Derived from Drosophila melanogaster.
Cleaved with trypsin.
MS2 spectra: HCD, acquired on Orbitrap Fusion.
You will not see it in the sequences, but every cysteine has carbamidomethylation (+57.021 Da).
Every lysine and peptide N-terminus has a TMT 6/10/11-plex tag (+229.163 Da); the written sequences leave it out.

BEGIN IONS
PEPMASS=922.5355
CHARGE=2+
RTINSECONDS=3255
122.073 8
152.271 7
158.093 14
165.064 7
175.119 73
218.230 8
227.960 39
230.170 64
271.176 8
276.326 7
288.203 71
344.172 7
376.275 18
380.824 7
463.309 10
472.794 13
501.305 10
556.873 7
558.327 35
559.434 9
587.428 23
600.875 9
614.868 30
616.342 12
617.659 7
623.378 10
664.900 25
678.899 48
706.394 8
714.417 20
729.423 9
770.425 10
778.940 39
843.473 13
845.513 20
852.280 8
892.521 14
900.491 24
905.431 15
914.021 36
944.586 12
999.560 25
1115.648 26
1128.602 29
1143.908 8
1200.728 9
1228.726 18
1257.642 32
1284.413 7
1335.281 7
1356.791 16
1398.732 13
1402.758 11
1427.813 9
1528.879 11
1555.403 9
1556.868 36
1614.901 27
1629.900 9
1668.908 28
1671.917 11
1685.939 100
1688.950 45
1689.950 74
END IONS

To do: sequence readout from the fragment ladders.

The 2+ precursor at m/z 922.5355 corresponds to a neutral mass of 1843.056 Da.

With water plus a proton (19.018) as the starting point, the y ladder from the C-terminus reads:
y1 175.119: +156.101 = R
y2 288.203: +113.084 = L/I
y 616.342: +328.139 = residues not identified by this step
y 729.423: +113.081 = L/I
y 843.473: +114.050 = N
y 900.491: +57.018 = G
y 999.560: +99.069 = V
y 1128.602: +129.042 = E
y 1257.642: +129.040 = E
From the last y ion to the whole peptide (MH+): 586.42 = K(+229.16) with the terminal +229.16

b ladder as read from the N-terminus, with a proton (1.007) as the base:
b1 587.428: +586.421 = K(+229.16) with the terminal +229.16
b3 845.513: +258.085 = possibly E + E
b4 944.586: +99.073 = V
b6 1115.648: +171.062 = a mass that would fit G + N
b7 1228.726: +113.078 = L/I
b8 1356.791: +128.065 = Q
b10 1556.868: +200.077 = a mass that would fit A + E
Taking water and the last b ion from MH+ leaves 269.19 = a mass that would fit L/I + R

Reading, N- to C-terminus: KEEVGNLQ<200.077>LR (unresolved stretches are given as masses). Leu and Ile weigh the same, so both are written L.

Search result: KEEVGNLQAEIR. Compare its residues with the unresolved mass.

Gap 200.077 -> AE (200.080)
The whole peptide comes to 1843.057 Da, against 1843.056 measured.

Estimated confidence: firm, 99%
Fragment assignments: 158.09: y1-NH3, 175.12: y1, 230.17: intact tag, 271.18: y2-NH3, 288.20: y2, 558.33: b6^2+, 559.43: a1, 587.43: b1, 614.87: b7^2+, 616.34: y5, 678.90: b8^2+, 714.42: b9^2+, 729.42: y6, 770.43: b10-NH3^2+, 778.94: b10^2+, 843.47: y7, 845.51: b3, 900.49: y8, 914.02: precursor-NH3^2+, 944.59: b4, 999.56: y9, 1115.65: b6, 1128.60: y10, 1200.73: a7, 1228.73: b7, 1257.64: y11, 1356.79: b8, 1528.88: a10, 1556.87: b10